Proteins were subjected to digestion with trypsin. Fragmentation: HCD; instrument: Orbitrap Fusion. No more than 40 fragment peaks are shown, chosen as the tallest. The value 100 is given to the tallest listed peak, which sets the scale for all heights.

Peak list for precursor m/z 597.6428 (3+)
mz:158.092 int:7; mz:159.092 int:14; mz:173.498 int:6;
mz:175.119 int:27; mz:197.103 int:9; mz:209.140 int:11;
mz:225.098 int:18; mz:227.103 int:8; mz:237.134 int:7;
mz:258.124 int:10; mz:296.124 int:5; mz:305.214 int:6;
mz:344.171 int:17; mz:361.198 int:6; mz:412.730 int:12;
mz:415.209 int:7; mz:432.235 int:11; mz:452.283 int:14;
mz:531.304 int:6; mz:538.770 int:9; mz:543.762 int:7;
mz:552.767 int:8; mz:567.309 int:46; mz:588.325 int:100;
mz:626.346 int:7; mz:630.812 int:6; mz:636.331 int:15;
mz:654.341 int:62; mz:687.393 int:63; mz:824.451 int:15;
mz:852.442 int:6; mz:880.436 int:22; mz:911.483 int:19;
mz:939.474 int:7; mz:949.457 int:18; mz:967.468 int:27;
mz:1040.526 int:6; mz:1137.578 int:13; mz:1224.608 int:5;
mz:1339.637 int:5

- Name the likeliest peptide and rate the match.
  (tmtpro)-FDSPESHVGVAWR
Est. probability: 0.99

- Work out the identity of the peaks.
  158.092 y1-NH3, 159.092 immonium W, 175.119 y1, 197.103 int. SH-CO, 209.140 int. HV-CO, 225.098 int. SH, 227.103 int. PE, 237.134 int. HV, 258.124 int. AW, 305.214 intact tag, 344.171 y2-NH3, 361.198 y2, 412.730 y7 2+, 415.209 y3-NH3, 432.235 y3, 452.283 b1, 531.304 y4, 543.762 b7-H2O 2+, 552.767 b7 2+, 567.309 b2, 588.325 y5, 626.346 a3, 630.812 b9 2+, 636.331 b3-H2O, 654.341 b3, 687.393 y6, 824.451 y7, 852.442 a5, 880.436 b5, 911.483 y8, 939.474 a6, 949.457 b6-H2O, 967.468 b6, 1040.526 y9, 1137.578 y10, 1224.608 y11, 1339.637 y12

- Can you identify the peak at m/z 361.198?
  That peak, m/z 361.198, is y2: the last 2 residues (WR), charge 1+.

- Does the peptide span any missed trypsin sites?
  No.